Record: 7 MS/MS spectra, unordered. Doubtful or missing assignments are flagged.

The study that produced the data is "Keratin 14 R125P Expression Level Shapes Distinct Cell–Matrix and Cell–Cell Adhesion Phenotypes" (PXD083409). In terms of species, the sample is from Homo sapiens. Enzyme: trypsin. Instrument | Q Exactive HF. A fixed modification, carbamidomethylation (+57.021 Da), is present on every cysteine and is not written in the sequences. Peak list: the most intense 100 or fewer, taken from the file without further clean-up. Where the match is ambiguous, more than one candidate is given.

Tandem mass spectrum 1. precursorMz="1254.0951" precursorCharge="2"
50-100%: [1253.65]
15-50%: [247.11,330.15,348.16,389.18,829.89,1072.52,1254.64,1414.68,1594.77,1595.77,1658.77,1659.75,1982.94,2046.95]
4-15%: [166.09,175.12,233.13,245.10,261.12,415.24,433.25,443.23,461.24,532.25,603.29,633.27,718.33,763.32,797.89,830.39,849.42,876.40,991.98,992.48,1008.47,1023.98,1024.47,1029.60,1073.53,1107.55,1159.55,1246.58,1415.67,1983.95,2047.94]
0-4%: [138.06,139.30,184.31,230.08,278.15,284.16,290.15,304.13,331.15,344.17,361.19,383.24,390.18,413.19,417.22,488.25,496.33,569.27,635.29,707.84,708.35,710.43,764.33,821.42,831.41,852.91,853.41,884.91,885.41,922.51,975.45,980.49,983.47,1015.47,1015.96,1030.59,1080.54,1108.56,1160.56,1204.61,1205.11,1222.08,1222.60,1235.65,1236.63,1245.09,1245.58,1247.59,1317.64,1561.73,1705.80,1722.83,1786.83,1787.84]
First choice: VM(ox)TIPYQPM(ox)PASSPVICAGGQDR
Est. probability: 99%
Alternatives: none close
Fragment annotation: y(16) at 1658.77, y(16)-CH4SO at 1594.77, y(14) at 1414.68, b(3) at 348.16, b(3)-H2O at 330.15, internal PYQ at 389.18, y(10) at 1072.52, y(19)-CH4SO at 1982.94, b(2) at 247.11, y(16)²⁺ at 829.89, y(16)-CH4SO M+1 at 1595.77, y(19) at 2046.95, b(4)-H2O at 443.23, y(19)²⁺ at 1023.98, y(19) M+1 at 2047.94, y(7) at 763.32, y(12) at 1246.58, y(19)-CH4SO M+1 at 1983.95, y(19)²⁺ M+1 at 1024.47, internal PY at 261.12, y(11) at 1159.55, b(4) at 461.24, y(16)²⁺ M+1 at 830.39, a(4) at 433.25, internal PM(ox) at 245.10, y(1) at 175.12, y(8) at 876.40, internal PYQPM(ox) at 633.27, y(5) at 532.25, y(19)-CH4SO²⁺ at 991.98, y(16)-CH4SO²⁺ at 797.89, y(10) M+1 at 1073.53, internal PY-CO at 233.13, y(6) at 603.29, y(19)-CH4SO²⁺ M+1 at 992.48, b(7) at 849.42, b(7)-H2O at 831.41, y(14)²⁺ at 707.84, y(17)-H2O²⁺ at 884.91, y(11) M+1 at 1160.56, y(12) M+1 at 1247.59, y(17) at 1786.83, y(19)-NH3²⁺ at 1015.47, internal PYQ M+1 at 390.18, y(18)²⁺ at 975.45, y(17)-CH4SO at 1722.83, internal PM(ox)PA at 413.19, y(17) M+1 at 1787.84, b(3)-CH4SO at 284.16, y(17)-H2O²⁺ M+1 at 885.41, y(15) at 1561.73, y(13) at 1317.64, y(2) at 290.15, b(3)-H2O M+1 at 331.15, precursor-H2O²⁺ at 1245.09

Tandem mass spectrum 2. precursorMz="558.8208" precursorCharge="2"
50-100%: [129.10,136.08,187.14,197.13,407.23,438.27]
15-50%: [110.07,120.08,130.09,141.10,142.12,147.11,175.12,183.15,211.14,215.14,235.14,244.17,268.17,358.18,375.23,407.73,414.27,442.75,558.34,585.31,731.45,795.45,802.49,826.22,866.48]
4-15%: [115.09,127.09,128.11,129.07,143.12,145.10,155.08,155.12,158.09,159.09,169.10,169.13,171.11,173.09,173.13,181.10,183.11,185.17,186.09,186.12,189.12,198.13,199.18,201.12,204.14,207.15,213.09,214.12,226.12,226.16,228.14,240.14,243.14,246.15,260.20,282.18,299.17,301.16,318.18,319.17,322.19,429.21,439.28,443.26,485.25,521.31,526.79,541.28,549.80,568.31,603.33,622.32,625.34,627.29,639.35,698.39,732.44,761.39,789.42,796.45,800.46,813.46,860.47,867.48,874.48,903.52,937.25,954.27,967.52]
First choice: M(ox)LPARLPFR
Est. probability: 70%
Alternatives: none close
Fragment annotation: b(2)-CH4SO at 197.13, b(7) at 795.45, y(1) at 175.12, b(3) at 358.18, imm F at 120.08, b(5) at 585.31, b(7) M+1 at 796.45, b(4) at 429.21, b(6) at 698.39, b(5)-CH4SO at 521.31, y(1)-NH3 at 158.09, b(2)-CH4SO M+1 at 198.13, y(2) at 322.19

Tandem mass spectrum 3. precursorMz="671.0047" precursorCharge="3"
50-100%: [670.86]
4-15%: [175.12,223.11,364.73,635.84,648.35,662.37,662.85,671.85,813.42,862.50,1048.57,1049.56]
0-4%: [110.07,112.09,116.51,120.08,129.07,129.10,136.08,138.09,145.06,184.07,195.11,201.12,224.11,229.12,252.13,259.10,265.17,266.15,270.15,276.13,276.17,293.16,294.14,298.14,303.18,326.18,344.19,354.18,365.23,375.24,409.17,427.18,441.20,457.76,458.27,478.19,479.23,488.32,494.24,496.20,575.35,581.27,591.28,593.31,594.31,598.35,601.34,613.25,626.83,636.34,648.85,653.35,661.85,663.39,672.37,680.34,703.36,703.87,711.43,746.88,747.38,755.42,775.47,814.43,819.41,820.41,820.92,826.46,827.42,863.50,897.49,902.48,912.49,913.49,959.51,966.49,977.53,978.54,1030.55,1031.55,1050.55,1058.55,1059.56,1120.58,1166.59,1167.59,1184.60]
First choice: GSGGLFSPSTAHVPDGALGQR
Est. probability: 99%
Alternatives: none close
Fragment annotation: y(8) at 813.42, y(1) at 175.12, y(8) M+1 at 814.43, y(14)²⁺ at 703.36, imm F at 120.08, y(6) at 601.34, y(16)²⁺ at 820.41, y(9) at 912.49, y(15)²⁺ at 746.88, imm H at 110.07, y(14)²⁺ M+1 at 703.87, y(15)²⁺ M+1 at 747.38, y(16)²⁺ M+1 at 820.92, b(4) at 259.10, internal PSTAHV at 593.31, internal PSTAH at 494.24, y(9) M+1 at 913.49, b(5)-H2O at 354.18, internal PSTAHV M+1 at 594.31, b(2) at 145.06, y(11) at 1120.58, b(3)-H2O at 184.07, y(2) at 303.18, imm R-NH3 at 112.09

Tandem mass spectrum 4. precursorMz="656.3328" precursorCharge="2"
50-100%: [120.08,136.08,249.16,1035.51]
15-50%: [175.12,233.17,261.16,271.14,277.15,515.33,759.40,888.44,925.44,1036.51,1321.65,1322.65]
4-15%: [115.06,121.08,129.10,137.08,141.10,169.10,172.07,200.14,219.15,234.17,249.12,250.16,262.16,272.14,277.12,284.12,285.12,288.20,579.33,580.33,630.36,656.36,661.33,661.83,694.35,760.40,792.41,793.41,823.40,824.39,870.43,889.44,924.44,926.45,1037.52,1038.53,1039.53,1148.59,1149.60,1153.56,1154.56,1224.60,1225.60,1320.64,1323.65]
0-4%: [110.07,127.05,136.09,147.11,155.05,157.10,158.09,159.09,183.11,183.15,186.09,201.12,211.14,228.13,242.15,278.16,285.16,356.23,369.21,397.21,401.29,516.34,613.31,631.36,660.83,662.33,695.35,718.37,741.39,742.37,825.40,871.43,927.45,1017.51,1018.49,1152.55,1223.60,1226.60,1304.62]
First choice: YLFEEDNLLR
Est. probability: 99%
Alternatives: none close
Fragment annotation: y(8) at 1035.51, imm Y at 136.08, imm F at 120.08, a(2) at 249.16, y(7) at 888.44, internal LF-CO at 233.17, y(8) M+1 at 1036.51, y(6) at 759.40, b(2) at 277.15, y(1) at 175.12, internal LF at 261.16, y(4) at 515.33, y(5) at 630.36, internal LF-CO M+1 at 234.17, y(7) M+1 at 889.44, y(9) at 1148.59, internal FE-CO at 249.12, imm F M+1 at 121.08, y(6) M+1 at 760.40, internal FE at 277.12, internal LF M+1 at 262.16, a(2) M+1 at 250.16, y(7)-H2O at 870.43, y(8) M+2 at 1037.52, imm Y M+1 at 137.08, y(9) M+1 at 1149.60, internal NL-CO at 200.14, y(2) at 288.20, b(2) M+1 at 278.16, y(8)-NH3 at 1018.49, y(4) M+1 at 516.34, y(6)-H2O at 741.39, y(8)-H2O at 1017.51, y(1)-NH3 at 158.09, y(3) at 401.29, internal NL at 228.13, y(5) M+1 at 631.36, y(6)-NH3 at 742.37

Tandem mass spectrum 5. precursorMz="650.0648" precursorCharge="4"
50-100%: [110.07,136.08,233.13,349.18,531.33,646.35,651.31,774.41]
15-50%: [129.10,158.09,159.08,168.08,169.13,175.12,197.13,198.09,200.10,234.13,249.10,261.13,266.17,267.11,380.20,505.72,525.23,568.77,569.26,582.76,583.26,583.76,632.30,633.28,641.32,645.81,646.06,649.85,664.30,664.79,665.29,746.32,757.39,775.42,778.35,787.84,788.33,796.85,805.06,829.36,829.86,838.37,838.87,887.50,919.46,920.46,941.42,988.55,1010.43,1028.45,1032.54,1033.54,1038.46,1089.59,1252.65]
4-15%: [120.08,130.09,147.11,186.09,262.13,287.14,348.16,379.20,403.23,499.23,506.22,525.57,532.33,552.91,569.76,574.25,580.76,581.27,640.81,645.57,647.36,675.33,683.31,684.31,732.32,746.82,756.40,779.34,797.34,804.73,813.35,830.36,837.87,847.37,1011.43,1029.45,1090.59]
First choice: QGPGPSRDYSHYYTTIQDLRDK
Est. probability: 90%
Alternatives: none close
Fragment annotation: imm Y at 136.08, y(6) at 774.41, imm H at 110.07, y(5) at 646.35, y(4) at 531.33, b(11)-NH3²⁺ at 583.26, b(12)-NH3²⁺ at 664.79, b(11)-H2O²⁺ at 582.76, y(6)-NH3 at 757.39, b(13)-NH3²⁺ at 746.32, b(10)-NH3 at 1028.45, y(9) at 1089.59, precursor-NH3⁴⁺ at 645.81, y(8) at 988.55, y(6) M+1 at 775.42, y(7) at 887.50, b(12)-NH3²⁺ M+1 at 665.29, precursor-NH3⁴⁺ M+1 at 646.06, b(2)-H2O at 168.08, b(11)-NH3²⁺ M+1 at 583.76, b(9)-NH3 at 941.42, b(14)-NH3²⁺ at 796.85, y(10) at 1252.65, y(20)³⁺ M+1 at 805.06, b(8)-NH3 at 778.35, y(1)-H2O at 129.10, a(2) at 158.09, y(4)²⁺ at 266.17, b(12)-H2O²⁺ at 664.30, y(6)-NH3²⁺ at 379.20, y(1) at 147.11, b(13)-NH3²⁺ M+1 at 746.82, y(9) M+1 at 1090.59, b(8)-NH3 M+1 at 779.34, y(4) M+1 at 532.33, y(20)³⁺ at 804.73, b(14)-NH3²⁺ M+1 at 797.34, y(1)-NH3 at 130.09, precursor-H2O⁴⁺ at 645.57, b(15)-NH3²⁺ at 847.37, b(2) at 186.09, y(6)-H2O at 756.40, b(10)-NH3 M+1 at 1029.45

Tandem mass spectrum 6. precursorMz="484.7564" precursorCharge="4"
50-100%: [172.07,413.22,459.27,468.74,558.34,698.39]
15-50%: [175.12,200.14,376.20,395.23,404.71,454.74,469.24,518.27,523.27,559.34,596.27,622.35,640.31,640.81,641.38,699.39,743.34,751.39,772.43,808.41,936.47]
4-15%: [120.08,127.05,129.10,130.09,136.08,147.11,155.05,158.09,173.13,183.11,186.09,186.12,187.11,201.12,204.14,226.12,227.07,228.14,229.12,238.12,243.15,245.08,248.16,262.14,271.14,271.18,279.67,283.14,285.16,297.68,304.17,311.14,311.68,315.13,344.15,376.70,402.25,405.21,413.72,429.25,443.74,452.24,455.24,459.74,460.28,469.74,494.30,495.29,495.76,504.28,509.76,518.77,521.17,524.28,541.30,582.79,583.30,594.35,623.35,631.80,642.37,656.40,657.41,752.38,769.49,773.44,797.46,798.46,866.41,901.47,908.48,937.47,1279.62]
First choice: SRAHAVEGQVEDVVGNLR
Est. probability: 99%
Alternatives: none close
Fragment annotation: y(4) at 459.27, b(9)²⁺ at 468.74, y(5) at 558.34, internal GN at 172.07, b(9)²⁺ M+1 at 469.24, b(12)²⁺ at 640.31, y(7) at 772.43, b(6) at 622.35, b(10)²⁺ at 518.27, b(9) at 936.47, b(7)²⁺ at 376.20, internal QV-CO at 200.14, y(5) M+1 at 559.34, b(8)²⁺ at 404.71, y(1) at 175.12, b(12)²⁺ M+1 at 640.81, b(7) at 751.39, b(8) at 808.41, b(5) at 523.27, y(4) M+1 at 460.28, b(4) at 452.24, y(6) at 657.41, b(6)²⁺ at 311.68, b(10)²⁺ M+1 at 518.77, internal VGN at 271.14, b(9)²⁺ M+2 at 469.74, internal GQ at 186.09, b(5)²⁺ at 262.14, internal VE-CO at 201.12, b(7)²⁺ M+1 at 376.70, b(9) M+1 at 937.47, internal VED at 344.15, b(8)²⁺ M+1 at 405.21, b(12)-NH3²⁺ at 631.80, y(7) M+1 at 773.44, internal VE at 229.12, internal ED-H2O at 227.07, internal ED at 245.08, b(6) M+1 at 623.35, b(11)²⁺ at 582.79, y(3) at 402.25, a(6) at 594.35, y(5)²⁺ at 279.67, b(12) at 1279.62, b(5) M+1 at 524.28, b(3)²⁺ at 158.09, b(10)-NH3²⁺ at 509.76, internal GQV at 285.16, b(11)²⁺ M+1 at 583.30, internal EGQ at 315.13, y(2)-NH3 at 271.18, y(8) at 901.47, b(9)-H2O²⁺ at 459.74, a(9) at 908.48, internal QV at 228.14

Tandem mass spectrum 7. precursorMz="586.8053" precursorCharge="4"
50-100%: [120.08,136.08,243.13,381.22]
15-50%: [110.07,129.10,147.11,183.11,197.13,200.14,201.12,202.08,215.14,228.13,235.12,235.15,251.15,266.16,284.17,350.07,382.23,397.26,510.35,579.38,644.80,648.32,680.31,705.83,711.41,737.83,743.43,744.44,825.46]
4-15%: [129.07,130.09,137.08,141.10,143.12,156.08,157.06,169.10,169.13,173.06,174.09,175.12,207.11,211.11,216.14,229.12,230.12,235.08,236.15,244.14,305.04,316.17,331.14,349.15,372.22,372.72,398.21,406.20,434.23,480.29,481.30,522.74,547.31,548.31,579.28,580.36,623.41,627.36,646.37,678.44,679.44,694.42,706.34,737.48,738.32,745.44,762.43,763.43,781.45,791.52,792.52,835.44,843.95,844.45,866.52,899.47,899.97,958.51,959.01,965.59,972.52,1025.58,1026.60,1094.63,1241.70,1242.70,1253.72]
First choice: LNSNTQGEMKFEVENLILHK
Est. probability: 99%
Alternatives: none close
Fragment annotation: imm F at 120.08, y(1)-H2O at 129.10, y(2) at 284.17, imm H at 110.07, y(1) at 147.11, b(2) at 228.13, y(3) at 397.26, y(4) at 510.35, a(2) at 200.14, y(2)-H2O at 266.16, b(2)-NH3 at 211.11, y(6) at 737.48, y(7) at 866.52, y(14)²⁺ at 843.95, y(10) at 1241.70, y(1)-NH3 at 130.09, y(14)²⁺ M+1 at 844.45, y(5) at 623.41, y(15)-NH3²⁺ at 899.47, y(15)-NH3²⁺ M+1 at 899.97, y(8) at 965.59, y(16)²⁺ at 958.51, y(9) at 1094.63, y(10) M+1 at 1242.70, y(14)-NH3²⁺ at 835.44